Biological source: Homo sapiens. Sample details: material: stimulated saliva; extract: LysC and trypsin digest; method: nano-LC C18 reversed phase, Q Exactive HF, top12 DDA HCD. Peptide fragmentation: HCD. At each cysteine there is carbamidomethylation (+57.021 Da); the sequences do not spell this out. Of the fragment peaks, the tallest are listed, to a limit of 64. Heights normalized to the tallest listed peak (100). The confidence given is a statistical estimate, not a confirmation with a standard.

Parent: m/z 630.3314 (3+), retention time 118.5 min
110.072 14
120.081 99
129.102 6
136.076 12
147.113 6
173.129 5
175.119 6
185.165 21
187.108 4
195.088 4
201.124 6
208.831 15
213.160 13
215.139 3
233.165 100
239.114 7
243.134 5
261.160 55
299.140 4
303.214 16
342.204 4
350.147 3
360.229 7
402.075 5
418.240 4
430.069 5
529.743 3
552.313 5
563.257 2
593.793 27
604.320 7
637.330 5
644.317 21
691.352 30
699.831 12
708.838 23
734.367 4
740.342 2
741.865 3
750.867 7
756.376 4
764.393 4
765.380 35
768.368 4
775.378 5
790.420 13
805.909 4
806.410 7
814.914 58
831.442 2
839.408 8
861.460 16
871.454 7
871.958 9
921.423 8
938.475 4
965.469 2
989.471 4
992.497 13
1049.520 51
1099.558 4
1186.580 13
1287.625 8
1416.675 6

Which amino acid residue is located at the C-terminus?
K, that is, lysine.

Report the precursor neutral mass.
1887.972 Da, where the mass equals 3 times (m/z − 1.00728).

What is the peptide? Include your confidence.
FLVIETHGMAVSWDRK - 99%

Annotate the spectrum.
imm(H)	110.072
imm(F)	120.081
y(1)-H2O	129.102
y(1)	147.113
int. LV-CO	185.165
int. VS	187.108
int. HG	195.088
int. LV	213.160
int. IE-CO	215.139
a(2)	233.165
int. TH	239.114
int. IE	243.134
b(2)	261.160
y(2)	303.214
int. VIE	342.204
b(3)	360.229
y(3)	418.240
y(10)++	593.793
y(4)	604.320
y(11)++	644.317
y(5)	691.352
y(12)-H2O++	699.831
y(12)++	708.838
y(13)-H2O++	756.376
y(13)++	765.380
y(6)	790.420
y(14)-H2O++	805.909
y(14)-H2O++ 13C	806.410
y(14)++	814.914
y(7)	861.460
y(15)++	871.454
y(15)++ 13C	871.958
y(8)	992.497
y(9)	1049.520
b(10)	1099.558
y(10)	1186.580
y(11)	1287.625
y(12)	1416.675

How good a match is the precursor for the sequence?
The m/z should be 630.3295 in theory, so the error is +3.1 ppm.

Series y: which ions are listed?
y1, y2, y3, y4, y5, y6, y7, y8, y9, y10, y11, y12, y13, y14 and y15.

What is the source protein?
Mucin-5B (MUC5B, Q9HC84), residues 992 to 1007.